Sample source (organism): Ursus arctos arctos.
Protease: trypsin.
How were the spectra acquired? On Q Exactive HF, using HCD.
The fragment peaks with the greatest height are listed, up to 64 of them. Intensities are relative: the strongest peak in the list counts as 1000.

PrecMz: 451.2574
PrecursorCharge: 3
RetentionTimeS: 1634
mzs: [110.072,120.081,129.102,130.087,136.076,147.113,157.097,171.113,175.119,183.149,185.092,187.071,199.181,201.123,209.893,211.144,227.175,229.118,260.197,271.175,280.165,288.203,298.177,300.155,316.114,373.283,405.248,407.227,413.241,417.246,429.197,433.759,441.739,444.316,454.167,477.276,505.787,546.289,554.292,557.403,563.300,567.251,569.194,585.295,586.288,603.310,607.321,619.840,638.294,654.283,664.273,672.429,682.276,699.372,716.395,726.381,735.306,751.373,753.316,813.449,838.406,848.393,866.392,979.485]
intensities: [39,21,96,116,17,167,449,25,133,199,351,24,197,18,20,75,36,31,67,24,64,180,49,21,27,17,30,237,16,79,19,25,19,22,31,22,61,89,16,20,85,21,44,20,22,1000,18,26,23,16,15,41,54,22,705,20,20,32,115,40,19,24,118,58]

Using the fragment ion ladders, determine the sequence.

For the precursor at m/z 451.2574 in charge state 3+, the neutral mass is 1350.750 Da.

y ladder, starting at 19.018 for water plus a proton, read from the C-terminus:
y1 147.113: +128.095 = K
y2 260.197: +113.084 = L/I
y3 373.283: +113.086 = L/I
y4 444.316: +71.033 = A
y5 557.403: +113.087 = L/I
y6 672.429: +115.026 = D
Delta (MH+ - last y): 679.33 = a stretch of undetermined residues

With a proton (1.007) as the starting point, the b ladder from the N-terminus reads:
b2 227.175: +226.168 = maybe L/I + L/I
b 979.485: +752.310 = a stretch of undetermined residues
Last b ion to MH+ minus water: 354.26 = a stretch of undetermined residues

b 227.175 plus y 672.429 differs from the neutral mass plus two protons by 453.16 = a stretch of undetermined residues

Reading, N- to C-terminus: [gap 226.168][gap 453.16]DLALLK (unresolved stretches are given as masses). Any L could be I.

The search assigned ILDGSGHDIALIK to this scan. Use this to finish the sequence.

226.168 = IL (calculated 226.168)
453.16 = DGSGH (calculated 453.161)
The peptide's calculated mass is 1350.751 Da.

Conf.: 0.99
Peaks accounted for:
y1	147.113
y2	260.197
y3	373.283
y4	444.316
y5	557.403
y6	672.429
y7++	405.248
y8++	433.759
y9++	477.276
y10++	505.787
y11++	563.300
y12++	619.840
b2	227.175
b10	979.485
y1-H2O	129.102
y1-NH3	130.087
y11-H2O++	554.292
a2	199.181
Imm-H	110.072